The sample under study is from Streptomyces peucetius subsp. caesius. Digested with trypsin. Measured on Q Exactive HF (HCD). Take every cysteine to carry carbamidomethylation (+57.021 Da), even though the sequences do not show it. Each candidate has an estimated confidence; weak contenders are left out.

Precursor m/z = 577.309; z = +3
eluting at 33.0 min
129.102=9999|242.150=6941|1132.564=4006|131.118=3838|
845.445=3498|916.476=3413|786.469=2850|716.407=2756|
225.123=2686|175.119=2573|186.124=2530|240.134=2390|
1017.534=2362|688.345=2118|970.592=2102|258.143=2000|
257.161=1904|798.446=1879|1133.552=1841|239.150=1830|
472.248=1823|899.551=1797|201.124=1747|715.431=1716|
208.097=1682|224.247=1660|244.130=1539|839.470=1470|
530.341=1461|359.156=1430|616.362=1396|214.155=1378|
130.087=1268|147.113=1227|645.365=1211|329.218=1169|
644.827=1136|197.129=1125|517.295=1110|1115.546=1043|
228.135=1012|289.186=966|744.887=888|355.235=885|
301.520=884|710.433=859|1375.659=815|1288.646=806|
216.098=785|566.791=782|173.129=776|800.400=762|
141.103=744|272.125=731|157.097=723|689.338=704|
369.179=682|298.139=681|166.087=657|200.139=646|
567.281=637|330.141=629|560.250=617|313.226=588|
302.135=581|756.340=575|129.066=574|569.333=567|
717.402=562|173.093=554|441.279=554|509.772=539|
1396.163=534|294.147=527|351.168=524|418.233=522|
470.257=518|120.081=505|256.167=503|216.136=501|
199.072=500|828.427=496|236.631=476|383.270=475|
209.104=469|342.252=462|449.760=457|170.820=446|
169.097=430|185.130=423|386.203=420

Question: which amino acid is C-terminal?
The residue is lysine (K).

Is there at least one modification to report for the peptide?
No, none.

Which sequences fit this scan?
IQISGVDTAEADRVQK [high, 99%]

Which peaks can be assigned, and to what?
147.11,y1
530.34,y4
645.37,y5
716.41,y6
845.45,y7
916.48,y8
1017.53,y9
1132.56,y10
566.79,y10^2+
1288.65,y12
644.83,y12^2+
1375.66,y13
688.35,y13^2+
744.89,y14^2+
242.15,b2
355.24,b3
129.10,y1-H2O
130.09,y1-NH3
258.14,y2-NH3
257.16,y4-NH3^2+
828.43,y7-NH3
1115.55,y10-NH3
800.40,y15-NH3^2+
225.12,b2-NH3
214.16,a2
244.13,int SGV
272.13,int GVD
302.14,int TAE
359.16,int SGVD
386.20,int QISG